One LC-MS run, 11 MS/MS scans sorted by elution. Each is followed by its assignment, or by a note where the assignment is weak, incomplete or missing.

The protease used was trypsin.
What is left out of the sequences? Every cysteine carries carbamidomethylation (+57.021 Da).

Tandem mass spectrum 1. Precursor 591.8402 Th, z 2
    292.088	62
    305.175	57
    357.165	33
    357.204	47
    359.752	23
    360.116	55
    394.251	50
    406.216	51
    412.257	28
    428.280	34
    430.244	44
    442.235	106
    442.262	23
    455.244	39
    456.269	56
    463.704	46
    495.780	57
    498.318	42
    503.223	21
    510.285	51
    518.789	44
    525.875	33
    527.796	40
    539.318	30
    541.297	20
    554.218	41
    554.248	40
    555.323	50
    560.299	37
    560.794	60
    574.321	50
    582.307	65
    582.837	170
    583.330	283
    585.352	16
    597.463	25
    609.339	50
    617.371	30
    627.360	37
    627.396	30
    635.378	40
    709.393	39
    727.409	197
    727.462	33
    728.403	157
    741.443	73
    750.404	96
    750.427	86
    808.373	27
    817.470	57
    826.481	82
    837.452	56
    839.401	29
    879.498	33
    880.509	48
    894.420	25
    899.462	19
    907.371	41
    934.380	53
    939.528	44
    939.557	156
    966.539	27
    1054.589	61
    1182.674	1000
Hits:
  KDIVTALHSAK, probability 0.95
Assigned peaks:
* 305.175 = y6-NH3(2+)
* 442.235 = y4
* 510.285 = b10-NH3(2+)
* 518.789 = b10(2+)
* 527.796 = y10(2+)
* 539.318 = b5-H2O
* 555.323 = y5
* 582.837 = precursor-H2O(2+)
* 583.330 = precursor-NH3(2+)
* 609.339 = y6-NH3
* 709.393 = y7-H2O
* 727.409 = y7
* 741.443 = b7
* 826.481 = y8
* 939.557 = y9
* 1054.589 = y10
* 1182.674 = precursor

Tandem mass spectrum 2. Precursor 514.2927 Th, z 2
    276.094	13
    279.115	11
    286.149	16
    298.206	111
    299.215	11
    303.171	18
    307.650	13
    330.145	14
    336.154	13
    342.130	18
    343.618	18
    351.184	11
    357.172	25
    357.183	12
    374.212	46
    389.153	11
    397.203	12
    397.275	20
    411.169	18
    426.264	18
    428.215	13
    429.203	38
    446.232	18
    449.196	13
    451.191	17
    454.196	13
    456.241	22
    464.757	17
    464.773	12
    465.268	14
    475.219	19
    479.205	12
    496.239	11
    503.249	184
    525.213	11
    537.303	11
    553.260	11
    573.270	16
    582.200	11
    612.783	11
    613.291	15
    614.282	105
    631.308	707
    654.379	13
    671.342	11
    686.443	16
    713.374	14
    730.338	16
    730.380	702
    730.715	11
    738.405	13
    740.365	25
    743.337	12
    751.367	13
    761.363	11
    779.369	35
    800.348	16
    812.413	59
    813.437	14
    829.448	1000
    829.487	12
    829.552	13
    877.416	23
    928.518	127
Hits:
  VVVVWNSPK, probability 0.80
Assigned peaks:
* 298.206 = b3
* 307.650 = y5-NH3(2+)
* 357.183 = y6-NH3(2+)
* 397.275 = b4
* 428.215 = y4-NH3
* 456.241 = y8-NH3(2+)
* 464.757 = y8(2+)
* 613.291 = y5-H2O
* 614.282 = y5-NH3
* 631.308 = y5
* 730.380 = y6
* 812.413 = y7-NH3
* 829.448 = y7
* 928.518 = y8

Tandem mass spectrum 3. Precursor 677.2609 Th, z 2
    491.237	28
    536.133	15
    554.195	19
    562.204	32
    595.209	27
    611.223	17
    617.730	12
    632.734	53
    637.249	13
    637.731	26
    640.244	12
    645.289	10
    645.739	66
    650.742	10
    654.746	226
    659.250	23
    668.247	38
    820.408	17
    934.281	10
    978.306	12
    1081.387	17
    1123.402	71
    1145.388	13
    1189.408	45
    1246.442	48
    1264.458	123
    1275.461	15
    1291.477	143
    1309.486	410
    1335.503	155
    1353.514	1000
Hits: none found

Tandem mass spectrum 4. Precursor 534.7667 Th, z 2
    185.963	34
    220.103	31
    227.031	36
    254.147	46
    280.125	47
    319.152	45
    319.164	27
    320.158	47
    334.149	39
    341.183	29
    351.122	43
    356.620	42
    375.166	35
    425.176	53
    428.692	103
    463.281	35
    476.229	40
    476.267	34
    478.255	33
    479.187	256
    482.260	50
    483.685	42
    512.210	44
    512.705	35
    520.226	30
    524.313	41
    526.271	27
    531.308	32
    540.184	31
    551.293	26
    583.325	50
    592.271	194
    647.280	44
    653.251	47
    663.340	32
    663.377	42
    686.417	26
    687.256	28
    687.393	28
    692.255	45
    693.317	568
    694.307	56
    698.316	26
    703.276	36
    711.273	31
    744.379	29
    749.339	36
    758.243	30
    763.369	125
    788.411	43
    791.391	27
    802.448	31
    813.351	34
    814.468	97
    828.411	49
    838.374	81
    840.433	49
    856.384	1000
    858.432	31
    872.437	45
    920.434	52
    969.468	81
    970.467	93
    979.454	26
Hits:
  VLYTICDGK, probability 0.98
Assigned peaks:
* 319.164 = y3
* 375.166 = int(TIC)
* 428.692 = y7(2+)
* 476.229 = y8-H2O(2+)
* 479.187 = y4
* 592.271 = y5
* 693.317 = y6
* 838.374 = y7-H2O
* 856.384 = y7
* 969.468 = y8
* 970.467 = y8 M+1

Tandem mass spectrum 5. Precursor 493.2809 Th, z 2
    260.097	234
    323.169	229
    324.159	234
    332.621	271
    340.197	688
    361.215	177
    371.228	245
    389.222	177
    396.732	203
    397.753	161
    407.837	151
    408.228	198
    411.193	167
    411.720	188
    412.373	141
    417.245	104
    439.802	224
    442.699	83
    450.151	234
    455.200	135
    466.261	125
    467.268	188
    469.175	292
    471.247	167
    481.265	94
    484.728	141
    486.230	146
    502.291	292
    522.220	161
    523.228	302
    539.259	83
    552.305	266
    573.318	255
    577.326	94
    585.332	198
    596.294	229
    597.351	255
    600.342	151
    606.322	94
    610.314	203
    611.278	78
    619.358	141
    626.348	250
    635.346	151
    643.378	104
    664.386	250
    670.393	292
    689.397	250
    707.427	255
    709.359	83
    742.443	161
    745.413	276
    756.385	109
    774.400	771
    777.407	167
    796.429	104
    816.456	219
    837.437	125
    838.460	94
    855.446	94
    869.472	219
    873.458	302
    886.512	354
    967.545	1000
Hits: unidentified

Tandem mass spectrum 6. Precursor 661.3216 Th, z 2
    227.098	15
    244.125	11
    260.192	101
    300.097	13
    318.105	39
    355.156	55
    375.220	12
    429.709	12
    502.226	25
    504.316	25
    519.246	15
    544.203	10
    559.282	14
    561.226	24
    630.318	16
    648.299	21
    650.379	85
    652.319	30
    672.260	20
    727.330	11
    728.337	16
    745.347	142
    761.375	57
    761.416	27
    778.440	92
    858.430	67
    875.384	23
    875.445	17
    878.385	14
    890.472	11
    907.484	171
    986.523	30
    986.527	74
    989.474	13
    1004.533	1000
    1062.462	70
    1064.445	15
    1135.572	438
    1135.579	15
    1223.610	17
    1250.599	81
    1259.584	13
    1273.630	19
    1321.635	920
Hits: no confident match

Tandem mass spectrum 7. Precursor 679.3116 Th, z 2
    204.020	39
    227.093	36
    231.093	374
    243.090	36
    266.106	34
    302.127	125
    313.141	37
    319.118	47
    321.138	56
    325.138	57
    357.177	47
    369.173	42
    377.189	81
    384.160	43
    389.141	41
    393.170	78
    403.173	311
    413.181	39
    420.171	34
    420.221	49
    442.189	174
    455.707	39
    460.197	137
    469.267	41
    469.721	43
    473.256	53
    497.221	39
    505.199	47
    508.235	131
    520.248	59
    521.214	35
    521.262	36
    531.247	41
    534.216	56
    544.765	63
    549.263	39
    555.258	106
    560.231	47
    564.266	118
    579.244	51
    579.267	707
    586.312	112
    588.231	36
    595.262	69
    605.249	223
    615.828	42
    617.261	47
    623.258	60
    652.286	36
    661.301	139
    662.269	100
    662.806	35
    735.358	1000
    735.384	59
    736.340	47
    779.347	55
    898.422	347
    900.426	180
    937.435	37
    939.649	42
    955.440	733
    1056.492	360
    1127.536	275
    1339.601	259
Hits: no reliable match

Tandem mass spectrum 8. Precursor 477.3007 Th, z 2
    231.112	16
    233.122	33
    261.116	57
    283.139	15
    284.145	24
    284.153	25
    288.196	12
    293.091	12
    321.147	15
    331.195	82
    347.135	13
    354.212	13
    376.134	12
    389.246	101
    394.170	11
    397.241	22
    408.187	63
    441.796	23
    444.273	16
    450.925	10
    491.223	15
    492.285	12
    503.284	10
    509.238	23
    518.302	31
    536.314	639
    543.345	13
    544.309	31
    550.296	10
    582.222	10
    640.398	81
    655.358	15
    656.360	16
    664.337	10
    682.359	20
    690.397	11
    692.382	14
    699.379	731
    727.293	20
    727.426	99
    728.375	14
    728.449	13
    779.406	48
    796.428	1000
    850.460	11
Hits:
  LLSPVIPSK, probability 0.65
Assigned peaks:
* 331.195 = y3
* 543.345 = y5
* 640.398 = y6
* 727.426 = y7

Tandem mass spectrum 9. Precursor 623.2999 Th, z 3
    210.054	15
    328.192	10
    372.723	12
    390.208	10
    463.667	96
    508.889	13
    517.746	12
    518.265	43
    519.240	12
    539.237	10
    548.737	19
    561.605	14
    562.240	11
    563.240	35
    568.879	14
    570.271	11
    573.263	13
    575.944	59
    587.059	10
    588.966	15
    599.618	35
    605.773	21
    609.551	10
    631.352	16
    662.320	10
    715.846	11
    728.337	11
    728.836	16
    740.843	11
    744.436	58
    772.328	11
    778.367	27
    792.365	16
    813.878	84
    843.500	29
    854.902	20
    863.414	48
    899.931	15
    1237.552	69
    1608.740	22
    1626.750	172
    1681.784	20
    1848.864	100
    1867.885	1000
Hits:
  LKEM[+15.9949]FWRDDLGANEK, probability 0.60
Assigned peaks:
* 390.208 = y3
* 631.352 = y6
* 740.843 = y12-NH3(2+)
* 813.878 = y13(2+)
* 1608.740 = y13-H2O
* 1626.750 = y13

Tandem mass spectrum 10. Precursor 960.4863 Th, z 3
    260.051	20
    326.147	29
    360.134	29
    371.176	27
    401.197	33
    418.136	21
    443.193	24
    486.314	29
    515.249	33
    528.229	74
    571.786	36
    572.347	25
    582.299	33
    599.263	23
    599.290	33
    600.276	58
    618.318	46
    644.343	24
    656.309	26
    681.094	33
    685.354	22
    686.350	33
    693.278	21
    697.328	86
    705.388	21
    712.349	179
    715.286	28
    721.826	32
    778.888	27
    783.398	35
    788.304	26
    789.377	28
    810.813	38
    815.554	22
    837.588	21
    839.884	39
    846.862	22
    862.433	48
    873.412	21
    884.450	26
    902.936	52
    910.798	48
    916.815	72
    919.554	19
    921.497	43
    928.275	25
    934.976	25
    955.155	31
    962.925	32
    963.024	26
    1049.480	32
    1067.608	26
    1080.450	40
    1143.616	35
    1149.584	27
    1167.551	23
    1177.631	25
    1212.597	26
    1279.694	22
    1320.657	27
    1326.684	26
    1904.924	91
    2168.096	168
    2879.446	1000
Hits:
  MPPMAAIPTTAGTGSEATQFTIITDTKK, probability 0.60
Assigned peaks:
* 326.147 = b3
* 528.229 = b5
* 599.263 = b6
* 712.349 = b7
* 783.398 = y14-NH3(2+)
* 862.433 = y16-NH3(2+)
* 884.450 = y26(3+)
* 919.554 = y8
* 934.976 = y18(2+)
* 1177.631 = y10-NH3
* 2168.096 = y21
* 2879.446 = precursor

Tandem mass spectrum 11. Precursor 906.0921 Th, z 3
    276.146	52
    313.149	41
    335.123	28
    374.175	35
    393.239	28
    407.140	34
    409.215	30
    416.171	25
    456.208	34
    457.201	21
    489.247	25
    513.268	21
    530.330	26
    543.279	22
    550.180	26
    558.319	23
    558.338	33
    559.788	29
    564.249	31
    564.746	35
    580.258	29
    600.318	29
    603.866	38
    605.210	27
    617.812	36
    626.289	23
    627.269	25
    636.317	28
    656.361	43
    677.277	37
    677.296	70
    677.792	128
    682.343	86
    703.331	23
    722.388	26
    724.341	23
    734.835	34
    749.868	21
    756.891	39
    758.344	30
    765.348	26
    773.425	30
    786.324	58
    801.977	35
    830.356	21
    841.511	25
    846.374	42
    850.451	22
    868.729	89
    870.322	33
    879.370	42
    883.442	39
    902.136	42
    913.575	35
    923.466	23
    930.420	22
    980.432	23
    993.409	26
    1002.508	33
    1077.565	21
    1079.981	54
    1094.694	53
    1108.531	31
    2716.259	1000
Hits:
  LPVTFYQGTENLPEFTDYSMAHR, probability 0.60
Assigned peaks:
* 530.330 = a5
* 558.319 = b5
* 564.249 = y9(2+)
* 564.746 = y9(2+) M+1
* 677.296 = y11(2+)
* 846.374 = y14-H2O(2+)
* 879.370 = y7
* 980.432 = y8
* 1079.981 = y18(2+)
* 2716.259 = precursor